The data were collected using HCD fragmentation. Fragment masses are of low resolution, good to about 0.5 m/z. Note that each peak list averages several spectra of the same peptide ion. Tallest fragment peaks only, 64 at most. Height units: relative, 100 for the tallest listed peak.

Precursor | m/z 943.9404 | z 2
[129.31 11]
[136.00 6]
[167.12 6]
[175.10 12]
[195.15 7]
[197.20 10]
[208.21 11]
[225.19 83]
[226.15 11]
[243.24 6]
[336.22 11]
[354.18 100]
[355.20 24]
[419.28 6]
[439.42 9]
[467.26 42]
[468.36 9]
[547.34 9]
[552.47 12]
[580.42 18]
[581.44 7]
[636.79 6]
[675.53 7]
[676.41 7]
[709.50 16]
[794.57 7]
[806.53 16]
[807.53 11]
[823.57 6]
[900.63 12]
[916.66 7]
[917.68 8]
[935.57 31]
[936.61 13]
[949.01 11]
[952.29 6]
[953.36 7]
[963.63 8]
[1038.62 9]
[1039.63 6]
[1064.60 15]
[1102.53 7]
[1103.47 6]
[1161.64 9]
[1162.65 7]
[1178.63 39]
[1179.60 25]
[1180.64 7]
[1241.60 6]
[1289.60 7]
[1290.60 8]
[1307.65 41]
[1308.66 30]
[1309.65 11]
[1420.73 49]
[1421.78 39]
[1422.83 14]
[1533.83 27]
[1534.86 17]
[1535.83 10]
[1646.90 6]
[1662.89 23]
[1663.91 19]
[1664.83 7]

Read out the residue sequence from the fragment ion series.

The uncharged mass of the precursor at m/z 943.9404 (2+) is 1885.866 Da.

Take water plus a proton (19.018) as the start and read the y series from the C-terminus:
y1 175.10: +156.08 = R
y3 419.28: +244.18 = maybe D + E, or F + P, or L/I + M, or M(+15.99) + P; order not shown
y4 547.34: +128.06 = K/Q
y5 675.53: +128.19 = K/Q
y6 806.53: +131.00 = M
y7 935.57: +129.04 = E
y8 1064.60: +129.03 = E
y9 1178.63: +114.03 = N
y10 1307.65: +129.02 = E
y11 1420.73: +113.08 = L/I
y12 1533.83: +113.10 = L/I
y13 1662.89: +129.06 = E
Step from the last y ion to MH+: 223.98 = maybe H + S; order not shown

Stepping through the b ions from the N-terminus, beginning from a proton (1.007):
b2 225.19: +224.18 = maybe H + S; order not shown
b3 354.18: +128.99 = E
b4 467.26: +113.08 = L/I
b5 580.42: +113.16 = L/I
b6 709.50: +129.08 = E
b7 823.57: +114.07 = N

That gives {224.18}ELLENEEM(K/Q)(K/Q){244.18}R; these steps do not settle the rest. L is written for L/I.

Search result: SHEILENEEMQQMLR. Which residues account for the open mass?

The gap of 224.18 is SH, calculated 224.091.
The gap of 244.18 is ML, calculated 244.125.
Whole peptide: calculated 1885.866 Da, measured 1885.866.

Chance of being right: 0.99
Annotated peaks:
| m/z | ion |
|---|---|
| 175.10 | y1 |
| 419.28 | y3 |
| 547.34 | y4 |
| 675.53 | y5 |
| 806.53 | y6 |
| 935.57 | y7 |
| 1064.60 | y8 |
| 1178.63 | y9 |
| 1307.65 | y10 |
| 1420.73 | y11 |
| 1533.83 | y12 |
| 1662.89 | y13 |
| 900.63 | y14++ |
| 225.19 | b2 |
| 354.18 | b3 |
| 467.26 | b4 |
| 580.42 | b5 |
| 709.50 | b6 |
| 823.57 | b7 |
| 1161.64 | y9-NH3 |
| 1289.60 | y10-H2O |
| 1290.60 | y10-NH3 |
| 336.22 | b3-H2O |
| 197.20 | a2 |
| 439.42 | a4 |
| 552.47 | a5 |
| 355.20 | b3 iso1 |
| 468.36 | b4 iso1 |
| 581.44 | b5 iso1 |
| 936.61 | y7 iso1 |
| 1162.65 | y9-NH3 iso1 |
| 1179.60 | y9 iso1 |
| 1308.66 | y10 iso1 |
| 1421.78 | y11 iso1 |
| 1534.86 | y12 iso1 |
| 1663.91 | y13 iso1 |